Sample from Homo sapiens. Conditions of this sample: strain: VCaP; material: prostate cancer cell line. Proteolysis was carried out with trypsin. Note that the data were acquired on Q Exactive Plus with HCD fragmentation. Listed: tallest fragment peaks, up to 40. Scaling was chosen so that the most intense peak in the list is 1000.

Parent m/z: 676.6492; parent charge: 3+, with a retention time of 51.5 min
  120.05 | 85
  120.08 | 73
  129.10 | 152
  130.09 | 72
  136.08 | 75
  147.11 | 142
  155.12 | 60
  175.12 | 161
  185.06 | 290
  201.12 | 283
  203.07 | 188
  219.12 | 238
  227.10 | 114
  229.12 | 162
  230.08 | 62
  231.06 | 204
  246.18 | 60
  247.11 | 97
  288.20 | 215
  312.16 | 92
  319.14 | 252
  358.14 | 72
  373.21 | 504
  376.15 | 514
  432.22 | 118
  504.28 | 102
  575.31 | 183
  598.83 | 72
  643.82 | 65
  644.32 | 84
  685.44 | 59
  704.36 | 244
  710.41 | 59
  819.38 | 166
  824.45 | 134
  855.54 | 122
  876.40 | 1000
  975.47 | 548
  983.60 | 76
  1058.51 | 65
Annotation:
- 373.21: y3
- 231.06: b2
- 203.07: a2
- 129.10: y1-H2O
- 147.11: y1
- 130.09: y1-NH3
- 598.83: y11^2
- 710.41: y6-H2O
Rank 1: DDDDEEIGGPKEELIPEK, 60%
Likely interfering peptide: DLM[Oxidation]VGDEASELR, charge 2, m/z 675.81; its peaks: y1 175.12, b2 229.12, y2 288.20, b3 376.15, y4 504.28, y5 575.31, y6 704.36, y7 819.38, y8 876.40, y9 975.47